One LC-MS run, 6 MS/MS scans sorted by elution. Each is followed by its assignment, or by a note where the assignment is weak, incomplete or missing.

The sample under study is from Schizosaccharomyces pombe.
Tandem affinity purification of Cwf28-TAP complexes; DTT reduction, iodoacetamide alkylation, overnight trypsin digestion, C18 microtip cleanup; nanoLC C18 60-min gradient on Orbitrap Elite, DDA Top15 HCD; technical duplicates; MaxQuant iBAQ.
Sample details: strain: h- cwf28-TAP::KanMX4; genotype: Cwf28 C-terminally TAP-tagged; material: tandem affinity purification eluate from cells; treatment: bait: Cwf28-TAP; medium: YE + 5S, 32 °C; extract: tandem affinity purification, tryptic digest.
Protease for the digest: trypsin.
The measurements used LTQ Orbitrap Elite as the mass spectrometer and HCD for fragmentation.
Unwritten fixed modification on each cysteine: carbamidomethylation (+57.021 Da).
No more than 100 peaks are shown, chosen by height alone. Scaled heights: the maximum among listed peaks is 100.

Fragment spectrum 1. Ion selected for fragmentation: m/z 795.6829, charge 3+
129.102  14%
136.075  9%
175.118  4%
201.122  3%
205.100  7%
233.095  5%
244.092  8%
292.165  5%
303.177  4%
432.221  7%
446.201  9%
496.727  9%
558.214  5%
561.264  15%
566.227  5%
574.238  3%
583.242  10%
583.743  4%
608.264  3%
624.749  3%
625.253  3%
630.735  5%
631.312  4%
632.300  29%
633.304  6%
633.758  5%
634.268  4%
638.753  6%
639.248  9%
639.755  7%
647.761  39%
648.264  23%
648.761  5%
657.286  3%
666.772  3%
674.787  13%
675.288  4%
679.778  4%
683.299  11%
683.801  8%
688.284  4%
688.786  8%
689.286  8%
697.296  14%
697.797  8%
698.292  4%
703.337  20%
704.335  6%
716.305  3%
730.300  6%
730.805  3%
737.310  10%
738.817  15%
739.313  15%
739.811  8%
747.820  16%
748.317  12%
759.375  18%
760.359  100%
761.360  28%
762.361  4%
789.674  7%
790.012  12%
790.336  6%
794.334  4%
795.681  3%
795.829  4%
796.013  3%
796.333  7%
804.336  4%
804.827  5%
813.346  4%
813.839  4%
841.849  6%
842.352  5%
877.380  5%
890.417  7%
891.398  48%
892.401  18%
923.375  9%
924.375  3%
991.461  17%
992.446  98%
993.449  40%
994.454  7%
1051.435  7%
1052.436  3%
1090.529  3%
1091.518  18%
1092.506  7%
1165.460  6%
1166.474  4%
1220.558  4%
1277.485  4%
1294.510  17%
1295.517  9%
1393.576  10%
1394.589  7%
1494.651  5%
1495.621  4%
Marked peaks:
* 760.36 = y7
* 992.45 = y9
* 891.40 = y8
* 993.45 = y9 iso1
* 647.76 = b11++
* 632.30 = y5
* 761.36 = y7 iso1
* 648.26 = b11++ iso1
* 703.34 = y6
* 1091.52 = y10
* 892.40 = y8 iso1
* 1294.51 = b11
* 747.82 = b13++
* 561.26 = y4
* 738.82 = b13-H2O++
* 739.31 = b13-H2O++ iso1
* 697.30 = b12++
* 790.01 = prec-NH3+++
* 748.32 = b13++ iso1
* 1393.58 = b12
* 583.24 = b10++
* 737.31 = b6
* 923.38 = b8
* 446.20 = y8++
* 639.25 = b11-NH3++
* 1295.52 = b11 iso1
* 496.73 = y9++
* 136.08 = Imm-Y
* 697.80 = b12++ iso1
* 688.79 = b12-NH3++
* 739.81 = b13-H2O++ iso2
* 244.09 = int NE
* 689.29 = b12-NH3++ iso1
* 1051.44 = b9
* 994.45 = y9 iso2
* 639.76 = b11-NH3++ iso1
* 432.22 = y3
* 205.10 = int TM-CO
* 1394.59 = b12 iso1
* 789.67 = prec-H2O+++
* 633.30 = y5 iso1
* 841.85 = b15++
* 704.34 = y6 iso1
* 638.75 = b11-H2O++
* 1165.46 = b10
* 648.76 = b11++ iso2
* 1494.65 = b13
* 842.35 = b15++ iso1
* 804.83 = b14-NH3++
* 233.10 = int TM
* 292.17 = b2
* 877.38 = b16++
* 303.18 = y2
* 175.12 = y1
* 804.34 = b14-H2O++
* 813.35 = b14++
* 762.36 = y7 iso2
* 1277.49 = b11-NH3
* 1220.56 = y11
* 688.28 = b12-H2O++
* 583.74 = b10++ iso1
* 608.26 = b5
* 796.01 = prec+++ iso1
* 924.38 = b8 iso1
* 1052.44 = b9 iso1
* 201.12 = int VT
* 574.24 = b10-H2O++
* 795.68 = prec+++
Sequence: YKDSNEGEQNEVTMGAAEQ[Deamidated]QR, 90%; alternatively YKDSNEGEQNEVTMGAAEQQ[Deamidated]R, 5%
Localization is not certain.
PTMs: deamidation on Q19
Formula: C95H149N29O41S
Monoisotopic mass: 2384.0186 Da
Bond coverage: 16 of 20
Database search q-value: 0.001
Measured neutral mass: 2384.027 Da
Order not shown by the fragments: Y1-K2, D3-N5, G7-E8

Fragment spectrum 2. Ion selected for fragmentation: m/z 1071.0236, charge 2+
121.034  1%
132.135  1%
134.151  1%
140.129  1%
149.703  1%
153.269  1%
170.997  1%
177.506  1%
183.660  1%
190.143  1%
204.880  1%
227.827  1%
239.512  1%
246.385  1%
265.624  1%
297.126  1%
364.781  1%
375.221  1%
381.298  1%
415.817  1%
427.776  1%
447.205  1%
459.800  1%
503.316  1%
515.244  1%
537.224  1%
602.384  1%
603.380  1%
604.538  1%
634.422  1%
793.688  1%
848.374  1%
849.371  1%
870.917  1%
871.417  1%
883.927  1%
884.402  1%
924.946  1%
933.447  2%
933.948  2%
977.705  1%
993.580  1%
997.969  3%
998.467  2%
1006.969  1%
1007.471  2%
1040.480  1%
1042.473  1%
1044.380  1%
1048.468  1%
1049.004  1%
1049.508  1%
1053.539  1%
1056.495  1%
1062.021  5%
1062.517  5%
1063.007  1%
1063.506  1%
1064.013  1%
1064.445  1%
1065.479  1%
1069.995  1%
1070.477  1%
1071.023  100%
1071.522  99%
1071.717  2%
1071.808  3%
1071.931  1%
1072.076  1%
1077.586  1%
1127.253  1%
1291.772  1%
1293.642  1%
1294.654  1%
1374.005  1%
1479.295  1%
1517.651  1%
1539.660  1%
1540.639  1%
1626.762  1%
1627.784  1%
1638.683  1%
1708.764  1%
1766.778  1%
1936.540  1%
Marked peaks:
* 1071.02 = prec++
* 1071.52 = prec++ iso1
* 1062.52 = prec-H2O++ iso1
* 1062.02 = prec-H2O++
* 997.97 = b18++
* 998.47 = b18++ iso1
* 933.45 = b17++
* 933.95 = b17++ iso1
* 1539.66 = b14
* 602.38 = y5
* 1077.59 = y9
* 1064.45 = b10
* 848.37 = b8
* 503.32 = y4
* 375.22 = y3
* 537.22 = b5
* 849.37 = b8 iso1
Sequence: LSAENPVDTDKMTDVKVEK with a sodium ion in place of a proton (+21.982 Da) (unlocalised), 40%
Measured neutral mass: 2140.033 Da

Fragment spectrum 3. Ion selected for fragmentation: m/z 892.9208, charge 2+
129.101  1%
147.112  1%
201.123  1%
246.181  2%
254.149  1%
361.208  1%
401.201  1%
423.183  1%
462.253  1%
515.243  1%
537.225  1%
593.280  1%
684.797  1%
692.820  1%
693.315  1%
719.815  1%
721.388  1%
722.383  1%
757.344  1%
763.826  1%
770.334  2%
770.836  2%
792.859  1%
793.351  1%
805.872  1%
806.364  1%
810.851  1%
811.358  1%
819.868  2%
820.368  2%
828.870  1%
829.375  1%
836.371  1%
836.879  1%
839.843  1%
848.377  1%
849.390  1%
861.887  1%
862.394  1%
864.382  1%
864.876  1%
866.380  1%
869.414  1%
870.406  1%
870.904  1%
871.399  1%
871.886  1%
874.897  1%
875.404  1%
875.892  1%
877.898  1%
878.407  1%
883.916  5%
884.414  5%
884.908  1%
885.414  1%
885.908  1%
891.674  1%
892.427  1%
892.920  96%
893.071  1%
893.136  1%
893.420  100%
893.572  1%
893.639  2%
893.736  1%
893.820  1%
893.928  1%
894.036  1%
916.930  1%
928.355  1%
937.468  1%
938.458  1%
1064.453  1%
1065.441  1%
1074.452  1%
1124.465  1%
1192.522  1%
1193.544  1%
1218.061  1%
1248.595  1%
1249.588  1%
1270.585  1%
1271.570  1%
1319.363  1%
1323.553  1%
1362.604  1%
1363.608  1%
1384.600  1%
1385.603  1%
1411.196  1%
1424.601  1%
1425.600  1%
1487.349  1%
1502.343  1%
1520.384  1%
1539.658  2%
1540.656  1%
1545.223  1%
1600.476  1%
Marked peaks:
* 893.42 = prec++ iso1
* 892.92 = prec++
* 883.92 = prec-H2O++
* 884.41 = prec-H2O++ iso1
* 246.18 = y2
* 770.33 = b14++
* 819.87 = b15++
* 820.37 = b15++ iso1
* 1539.66 = b14
* 770.84 = b14++ iso1
* 937.47 = y8
* 848.38 = b8
* 1540.66 = b14 iso1
* 1064.45 = b10
* 721.39 = y6
* 884.91 = prec-H2O++ iso2
* 1270.59 = y11
* 885.41 = prec-H2O++ iso3
* 836.88 = y15++ iso1
* 792.86 = y14++
* 361.21 = y3
* 462.25 = y4
* 836.37 = y15++
* 515.24 = b5
* 147.11 = y1
* 692.82 = y12++
* 1192.52 = b11
* 811.36 = b15-NH3++
* 201.12 = b2
* 254.15 = b3-H2O
* 129.10 = y1-H2O
* 810.85 = b15-H2O++
* 757.34 = y13++
* 401.20 = b4
Sequence: LSAENPVDTDKMTDVK and a sodium ion in place of a proton (+21.982 Da), position not fixed by the fragments, 90%
Measured neutral mass: 1783.827 Da

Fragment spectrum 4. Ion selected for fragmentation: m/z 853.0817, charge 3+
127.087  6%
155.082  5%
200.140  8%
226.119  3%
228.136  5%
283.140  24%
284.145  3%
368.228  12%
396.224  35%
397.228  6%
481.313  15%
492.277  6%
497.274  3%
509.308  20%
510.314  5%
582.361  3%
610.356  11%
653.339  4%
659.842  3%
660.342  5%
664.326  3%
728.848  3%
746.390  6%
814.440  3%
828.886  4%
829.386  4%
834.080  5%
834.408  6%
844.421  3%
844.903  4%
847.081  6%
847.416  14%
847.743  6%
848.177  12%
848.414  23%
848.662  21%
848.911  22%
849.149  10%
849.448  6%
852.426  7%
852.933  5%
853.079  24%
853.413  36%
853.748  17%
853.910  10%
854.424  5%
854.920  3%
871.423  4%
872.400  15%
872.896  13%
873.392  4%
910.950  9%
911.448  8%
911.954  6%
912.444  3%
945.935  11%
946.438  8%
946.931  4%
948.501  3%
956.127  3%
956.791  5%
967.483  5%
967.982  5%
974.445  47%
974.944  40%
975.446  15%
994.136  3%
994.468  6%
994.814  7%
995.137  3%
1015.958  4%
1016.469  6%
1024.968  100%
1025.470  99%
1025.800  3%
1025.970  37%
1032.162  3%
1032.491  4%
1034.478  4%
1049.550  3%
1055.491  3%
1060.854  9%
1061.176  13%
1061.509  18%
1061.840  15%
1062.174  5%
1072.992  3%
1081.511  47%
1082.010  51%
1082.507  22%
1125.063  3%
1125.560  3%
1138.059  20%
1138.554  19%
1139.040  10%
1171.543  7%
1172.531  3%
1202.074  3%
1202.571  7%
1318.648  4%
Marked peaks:
* 1024.97 = y18++
* 1025.47 = y18++ iso1
* 1082.01 = y19++ iso1
* 1081.51 = y19++
* 974.45 = y17++
* 974.94 = y17++ iso1
* 1025.97 = y18++ iso2
* 853.41 = prec+++ iso1
* 396.22 = b4
* 283.14 = b3
* 853.08 = prec+++
* 1082.51 = y19++ iso2
* 1138.06 = y20++
* 509.31 = b5
* 1138.55 = y20++ iso1
* 853.75 = prec+++ iso2
* 872.40 = y15++
* 481.31 = a5
* 975.45 = y17++ iso2
* 847.42 = prec-NH3+++
* 872.90 = y15++ iso1
* 368.23 = a4
* 945.94 = y16++
* 610.36 = b6
* 946.44 = y16++ iso1
* 1171.54 = y9
* 1202.57 = y21++ iso1
* 127.09 = a2
* 492.28 = b5-NH3
* 847.08 = prec-H2O+++
* 397.23 = b4 iso1
* 1016.47 = y8-H2O
* 847.74 = prec-NH3+++ iso1
* 834.41 = y22+++ iso1
* 510.31 = b5 iso1
* 155.08 = b2
* 834.08 = y22+++
* 1034.48 = y8
* 871.42 = y7
* 828.89 = y14++
* 946.93 = y16++ iso2
* 873.39 = y15++ iso2
* 829.39 = y14++ iso1
* 1015.96 = y18-H2O++
* 582.36 = a6
* 664.33 = y11++
* 284.15 = b3 iso1
* 728.85 = y12++
* 1202.07 = y21++
* 226.12 = int PQ
* 814.44 = b8
Sequence: GPQLITGFSAEEGVHYQN[Ammonia-loss]ETIQR, 30%; alternatively GPQLITGFSAEEGVHYQNETIQ[Ammonia-loss]R, 20%; alternatively GPQLITGFSAEEGVHYQ[Ammonia-loss]NETIQR, 20%
Localization is not certain.
Measured neutral mass: 2556.223 Da

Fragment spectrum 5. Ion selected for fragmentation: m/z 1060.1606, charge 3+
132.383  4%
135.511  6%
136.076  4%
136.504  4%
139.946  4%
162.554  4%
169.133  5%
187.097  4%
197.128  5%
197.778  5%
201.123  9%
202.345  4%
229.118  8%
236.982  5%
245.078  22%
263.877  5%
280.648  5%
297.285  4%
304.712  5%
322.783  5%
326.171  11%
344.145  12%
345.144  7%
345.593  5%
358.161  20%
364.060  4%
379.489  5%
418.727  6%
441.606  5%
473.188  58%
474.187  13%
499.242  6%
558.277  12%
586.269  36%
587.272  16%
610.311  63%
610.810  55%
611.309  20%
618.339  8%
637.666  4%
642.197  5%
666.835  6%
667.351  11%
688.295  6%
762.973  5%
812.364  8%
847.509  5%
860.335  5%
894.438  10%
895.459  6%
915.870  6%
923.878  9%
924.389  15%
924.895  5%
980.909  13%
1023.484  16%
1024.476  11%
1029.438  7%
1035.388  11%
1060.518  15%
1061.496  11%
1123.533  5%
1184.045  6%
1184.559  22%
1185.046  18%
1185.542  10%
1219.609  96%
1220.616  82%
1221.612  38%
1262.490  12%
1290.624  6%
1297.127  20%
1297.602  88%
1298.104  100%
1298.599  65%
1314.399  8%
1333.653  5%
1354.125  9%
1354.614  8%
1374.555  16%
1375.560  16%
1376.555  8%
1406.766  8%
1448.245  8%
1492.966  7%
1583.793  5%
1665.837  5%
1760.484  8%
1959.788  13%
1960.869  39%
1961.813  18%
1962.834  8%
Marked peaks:
* 1219.61 = y11
* 1220.62 = y11 iso1
* 610.31 = y11++
* 473.19 = b4
* 610.81 = y11++ iso1
* 1221.61 = y11 iso2
* 586.27 = b5
* 611.31 = y11++ iso2
* 358.16 = int IDE
* 1023.48 = y9
* 587.27 = b5 iso1
* 474.19 = b4 iso1
* 344.15 = b3
* 558.28 = a5
* 326.17 = int PVE
* 894.44 = y8
* 923.88 = b16++
* 201.12 = a2
* 618.34 = y6
* 229.12 = b2
* 812.36 = b7
* 1184.05 = y21++
* 136.08 = Imm-Y
Sequence: DIDELPEPSN[Ammonia-loss]MKDYSEIPVEEFGAAMLR, 35%
Measured neutral mass: 3177.460 Da

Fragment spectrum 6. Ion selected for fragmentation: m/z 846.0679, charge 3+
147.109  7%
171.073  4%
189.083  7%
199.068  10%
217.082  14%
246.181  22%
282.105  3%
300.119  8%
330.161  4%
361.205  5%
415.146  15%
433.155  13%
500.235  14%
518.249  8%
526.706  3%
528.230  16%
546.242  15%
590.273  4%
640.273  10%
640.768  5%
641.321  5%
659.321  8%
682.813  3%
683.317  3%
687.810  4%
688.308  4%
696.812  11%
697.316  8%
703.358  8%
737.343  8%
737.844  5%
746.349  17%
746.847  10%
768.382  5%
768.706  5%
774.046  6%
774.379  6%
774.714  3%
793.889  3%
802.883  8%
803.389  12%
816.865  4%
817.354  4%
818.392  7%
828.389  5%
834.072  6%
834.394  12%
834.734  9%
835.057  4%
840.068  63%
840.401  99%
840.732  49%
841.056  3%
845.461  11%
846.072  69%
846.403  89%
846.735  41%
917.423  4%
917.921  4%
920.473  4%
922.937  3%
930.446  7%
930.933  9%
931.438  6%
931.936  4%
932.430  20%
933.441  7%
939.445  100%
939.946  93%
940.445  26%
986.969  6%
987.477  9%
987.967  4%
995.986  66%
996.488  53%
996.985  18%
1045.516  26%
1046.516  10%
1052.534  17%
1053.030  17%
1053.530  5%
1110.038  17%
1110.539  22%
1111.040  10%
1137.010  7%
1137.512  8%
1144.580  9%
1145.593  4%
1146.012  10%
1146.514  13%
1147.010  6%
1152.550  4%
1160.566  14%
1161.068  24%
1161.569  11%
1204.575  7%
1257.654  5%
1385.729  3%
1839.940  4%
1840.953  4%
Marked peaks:
* 939.45 = y16++
* 840.40 = prec-H2O+++ iso1
* 939.95 = y16++ iso1
* 846.40 = prec+++ iso1
* 846.07 = prec+++
* 995.99 = y17++
* 840.07 = prec-H2O+++
* 996.49 = y17++ iso1
* 840.73 = prec-H2O+++ iso2
* 846.74 = prec+++ iso2
* 1045.52 = y9
* 940.45 = y16++ iso2
* 1161.07 = y20++ iso1
* 1110.54 = y19++ iso1
* 246.18 = y2
* 932.43 = y8
* 996.99 = y17++ iso2
* 1052.53 = y18++
* 1110.04 = y19++
* 1053.03 = y18++ iso1
* 528.23 = b5-H2O
* 415.15 = b4-H2O
* 546.24 = b5
* 217.08 = b2
* 1160.57 = y20++
* 433.16 = b4
* 1161.57 = y20++ iso2
* 1111.04 = y19++ iso2
* 199.07 = b2-H2O
* 1046.52 = y9 iso1
* 1144.58 = y10
* 930.93 = y16-NH3++
* 987.48 = y17-NH3++
* 703.36 = y6
* 659.32 = b6
* 518.25 = a5
* 300.12 = b3-H2O
* 818.39 = y7
* 930.45 = y16-H2O++
* 189.08 = a2
* 933.44 = y8 iso1
* 774.38 = y20+++ iso1
* 774.05 = y20+++
* 986.97 = y17-H2O++
* 931.44 = y16-NH3++ iso1
* 641.32 = b6-H2O
* 1257.65 = y11
* 361.21 = y3
* 1053.53 = y18++ iso2
* 1145.59 = y10 iso1
* 590.27 = y5
* 931.94 = y16-NH3++ iso2
* 774.71 = y20+++ iso2
* 1385.73 = y12
Sequence: ESTDILPEEVQLVLNDLNDDVK, carrying a calcium ion in place of two protons (+37.947 Da) at an undetermined site, 90%
Measured neutral mass: 2535.182 Da